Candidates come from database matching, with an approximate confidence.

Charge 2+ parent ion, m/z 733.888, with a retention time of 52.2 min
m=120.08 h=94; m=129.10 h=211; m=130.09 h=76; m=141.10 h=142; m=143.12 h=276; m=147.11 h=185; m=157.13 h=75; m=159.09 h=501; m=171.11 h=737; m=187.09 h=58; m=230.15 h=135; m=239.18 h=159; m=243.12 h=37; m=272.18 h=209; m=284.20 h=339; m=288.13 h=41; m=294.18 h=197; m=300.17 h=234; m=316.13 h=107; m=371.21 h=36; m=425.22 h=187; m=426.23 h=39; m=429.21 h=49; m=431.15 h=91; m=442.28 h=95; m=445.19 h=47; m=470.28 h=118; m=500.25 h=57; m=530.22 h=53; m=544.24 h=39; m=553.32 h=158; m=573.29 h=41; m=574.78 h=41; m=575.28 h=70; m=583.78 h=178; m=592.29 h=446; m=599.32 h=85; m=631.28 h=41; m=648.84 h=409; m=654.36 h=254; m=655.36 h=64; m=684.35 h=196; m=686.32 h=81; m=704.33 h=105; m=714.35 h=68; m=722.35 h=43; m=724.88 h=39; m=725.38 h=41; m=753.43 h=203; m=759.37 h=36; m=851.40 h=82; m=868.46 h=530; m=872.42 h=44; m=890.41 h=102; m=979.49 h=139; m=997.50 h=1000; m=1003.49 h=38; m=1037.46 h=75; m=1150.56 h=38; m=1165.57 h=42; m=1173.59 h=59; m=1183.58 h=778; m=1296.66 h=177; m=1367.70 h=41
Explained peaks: 147.11 y1 +K | 294.18 y2 +F | 425.22 y3 +M | 553.32 y4 +K | 654.36 y5 +T | 753.43 y6 +V | 868.46 y7 +D | 997.50 y8 +E | 1183.58 y9 +W | 592.29 y9^2 | 1296.66 y10 +L | 648.84 y10^2 | 1367.70 y11 +A | 684.35 y11^2 | 171.11 b2 +VA | 284.20 b3 +L | 470.28 b4 +W | 599.32 b5 +E | 714.35 b6 +D | 1173.59 b10 | 129.10 y1-18 | 130.09 y1-17 | 979.49 y8-18 | 1165.57 y9-18 | 583.78 y9-17^2 | 143.12 a2 | 442.28 a4 | 724.88 precursor-18^2 | 230.15 TK internal | 272.18 LW-28 internal | 288.13 WE-28 internal | 300.17 LW internal | 316.13 WE internal | 371.21 ALW internal | 429.21 LWE internal | 431.15 WED internal | 445.19 EDVT internal | 500.25 ALWE internal | 530.22 WEDV internal | 544.24 LWED internal | 120.08 Imm-F | 159.09 Imm-W | 725.38 precursor-18^2 13C
Match: VALWEDVTKMFK
Reliability: firm, 99%
Close rivals: none close
Molecular formula: C69H107N15O18S | Bond coverage: 11 of 11 | Residues whose order the peaks leave open: none

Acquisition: Sample conditions: run type: standard. The experiment used HCD for fragmentation. Source: synthetic peptides.